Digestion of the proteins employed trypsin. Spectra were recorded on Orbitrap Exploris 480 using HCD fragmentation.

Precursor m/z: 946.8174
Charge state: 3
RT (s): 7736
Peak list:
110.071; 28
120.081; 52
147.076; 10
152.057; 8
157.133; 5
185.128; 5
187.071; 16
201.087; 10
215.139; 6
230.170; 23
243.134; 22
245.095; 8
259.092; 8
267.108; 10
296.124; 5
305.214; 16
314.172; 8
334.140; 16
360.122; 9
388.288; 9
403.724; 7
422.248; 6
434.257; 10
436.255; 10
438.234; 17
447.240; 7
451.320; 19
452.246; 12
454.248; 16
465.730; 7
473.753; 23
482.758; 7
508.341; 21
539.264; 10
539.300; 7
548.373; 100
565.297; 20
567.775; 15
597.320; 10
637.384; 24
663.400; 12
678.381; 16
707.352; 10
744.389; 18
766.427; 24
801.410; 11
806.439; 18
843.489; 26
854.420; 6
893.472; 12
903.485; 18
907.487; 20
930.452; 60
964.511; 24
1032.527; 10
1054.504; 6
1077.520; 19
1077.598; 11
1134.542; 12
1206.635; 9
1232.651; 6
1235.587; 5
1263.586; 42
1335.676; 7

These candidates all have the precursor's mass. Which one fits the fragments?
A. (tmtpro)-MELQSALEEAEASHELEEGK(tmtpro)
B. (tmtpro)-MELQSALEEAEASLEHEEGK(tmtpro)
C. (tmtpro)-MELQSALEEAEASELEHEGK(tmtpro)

B, (tmtpro)-MELQSALEEAEASLEHEEGK(tmtpro).

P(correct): 0.99
Peaks accounted for: {"110.071": "H immonium", "305.214": "cleaved tag", "314.172": "int. ALE", "436.255": "b1", "451.320": "y1", "452.246": "y5(2+)", "508.341": "y2", "565.297": "b2", "637.384": "y3", "678.381": "b3", "766.427": "y4", "806.439": "b4", "893.472": "b5", "903.485": "y5", "964.511": "b6", "1032.527": "y6", "1077.598": "b7", "1206.635": "b8", "1232.651": "y8", "1335.676": "b9"}